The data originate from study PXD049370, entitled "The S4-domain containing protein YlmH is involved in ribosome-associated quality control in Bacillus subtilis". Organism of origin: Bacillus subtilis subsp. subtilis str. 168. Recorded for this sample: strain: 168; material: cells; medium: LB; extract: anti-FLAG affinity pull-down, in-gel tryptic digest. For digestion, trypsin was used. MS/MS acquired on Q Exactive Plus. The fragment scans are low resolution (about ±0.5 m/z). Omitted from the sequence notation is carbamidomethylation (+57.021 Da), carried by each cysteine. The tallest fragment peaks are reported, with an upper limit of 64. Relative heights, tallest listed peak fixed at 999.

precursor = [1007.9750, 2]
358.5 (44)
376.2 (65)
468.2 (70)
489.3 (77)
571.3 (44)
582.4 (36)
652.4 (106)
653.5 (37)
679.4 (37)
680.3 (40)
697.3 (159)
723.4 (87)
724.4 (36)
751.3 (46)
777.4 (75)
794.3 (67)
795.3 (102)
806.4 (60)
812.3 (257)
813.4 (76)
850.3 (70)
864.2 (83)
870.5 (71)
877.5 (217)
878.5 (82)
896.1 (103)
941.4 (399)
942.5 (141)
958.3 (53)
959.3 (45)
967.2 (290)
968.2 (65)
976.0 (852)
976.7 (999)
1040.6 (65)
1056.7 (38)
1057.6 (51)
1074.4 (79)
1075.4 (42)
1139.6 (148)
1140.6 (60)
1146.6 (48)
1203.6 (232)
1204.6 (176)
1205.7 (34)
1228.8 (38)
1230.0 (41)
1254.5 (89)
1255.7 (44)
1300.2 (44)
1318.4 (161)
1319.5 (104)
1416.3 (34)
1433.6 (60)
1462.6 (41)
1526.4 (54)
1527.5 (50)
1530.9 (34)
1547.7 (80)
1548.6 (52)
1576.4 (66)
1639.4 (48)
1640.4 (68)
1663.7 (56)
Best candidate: (pyro)-QIKDNDDYVAM(ox)AYIGTAK - almost certain
Modifications: cyclisation to pyroglutamate on the N-terminus and oxidation on M11
Share of listed intensity explained: 43%
Source protein: Methyl-accepting chemotaxis protein McpC (mcpC, P54576)
Protein positions: 96-113
Measured neutral mass: 2013.935 Da
Residues the ladder does not order: Q1-I2, K3-D4, G15-K18
Annotation: 376.2 y4, 489.3 y5, 652.4 y6, 723.4 y7, 870.5 y8, 941.4 y9, 1040.6 y10, 1203.6 y11, 1318.4 y12, 1433.6 y13, 1547.7 y14, 896.1 y16(2+), 468.2 b4, 697.3 b6, 812.3 b7, 1074.4 b9, 679.4 b6-H2O, 680.3 b6-NH3, 794.3 b7-H2O, 795.3 b7-NH3, 958.3 b8-NH3, 653.5 y6 13C, 724.4 y7 13C, 813.4 b7 13C, 942.5 y9 13C, 1075.4 b9 13C, 1204.6 y11 13C, 1319.5 y12 13C, 1548.6 y14 13C